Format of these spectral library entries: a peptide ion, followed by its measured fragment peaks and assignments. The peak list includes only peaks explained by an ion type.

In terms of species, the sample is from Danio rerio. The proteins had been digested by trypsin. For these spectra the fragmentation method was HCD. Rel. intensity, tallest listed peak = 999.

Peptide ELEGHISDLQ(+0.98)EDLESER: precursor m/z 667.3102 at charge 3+
'175.119','342' <y1>
'195.088','89' <GH internal>
'201.124','200' <IS internal>
'215.140','495' <a2>
'225.124','110' <b2-H2O>
'243.135','229' <b2>
'245.078','89' <ED internal>
'304.162','83' <y2>
'324.132','132' <EGH internal>
'391.194','731' <y3>
'502.227','172' <y4-H2O>
'520.237','999' <y4>
'538.262','84' <a5>
'548.247','317' <b5-H2O>
'566.257','170' <b5>
'633.323','733' <y5>
'661.332','215' <b6-H2O>
'679.343','158' <b6>
'748.350','920' <y6>
'859.381','222' <y7-H2O>
'863.391','878' <b8-H2O>
'877.392','872' <y7>
'881.402','538' <b8>
'976.476','270' <b9-H2O>
'988.424','134' <y8-H2O>
'994.486','256' <b9>
'1006.435','299' <y8>
'1105.520','175' <b10-H2O>
'1123.531','150' <b10>
'1321.577','122' <y11>
'1349.590','104' <b12-H2O>
'1367.600','102' <b12>
Conf.: firm, 99%